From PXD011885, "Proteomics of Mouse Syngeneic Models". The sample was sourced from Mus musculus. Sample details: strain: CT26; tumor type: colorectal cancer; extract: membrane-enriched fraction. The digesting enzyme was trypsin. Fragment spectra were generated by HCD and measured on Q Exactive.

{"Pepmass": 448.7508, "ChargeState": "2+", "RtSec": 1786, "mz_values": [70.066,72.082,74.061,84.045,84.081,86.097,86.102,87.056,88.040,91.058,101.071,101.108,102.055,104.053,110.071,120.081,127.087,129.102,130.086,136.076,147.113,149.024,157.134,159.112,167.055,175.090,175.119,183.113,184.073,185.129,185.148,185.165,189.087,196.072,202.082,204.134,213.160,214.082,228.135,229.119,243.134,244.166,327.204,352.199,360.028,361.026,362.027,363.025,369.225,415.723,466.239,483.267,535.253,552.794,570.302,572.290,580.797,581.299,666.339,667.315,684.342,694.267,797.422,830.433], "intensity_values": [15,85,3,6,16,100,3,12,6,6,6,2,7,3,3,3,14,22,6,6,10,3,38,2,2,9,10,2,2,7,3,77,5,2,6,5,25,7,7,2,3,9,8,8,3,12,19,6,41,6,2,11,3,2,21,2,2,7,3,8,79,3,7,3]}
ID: VLNSNPPR
Chance of being right: 99%
Other candidates: none
Mods: none | Molecular formula: C38H65N13O12 | Error: -0.6 ppm | Explained intensity: 64% | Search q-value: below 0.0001 | From protein: Nucleoporin NDC1 (Ndc1, Q8VCB1)
Fragment annotation: 70.066: immonium P | 72.082: immonium V | 86.097: immonium L/I | 87.056: immonium N | 175.119: y1 | 184.073: int(NS-H2O) | 185.165: a2 | 202.082: int(NS) | 213.160: b2 | 228.135: int(LN) | 327.204: b3 | 352.199: y3-NH3 | 369.225: y3 | 466.239: y4-NH3 | 483.267: y4 | 570.302: y5 | 666.339: y6-H2O | 667.315: y6-NH3 | 684.342: y6 | 797.422: y7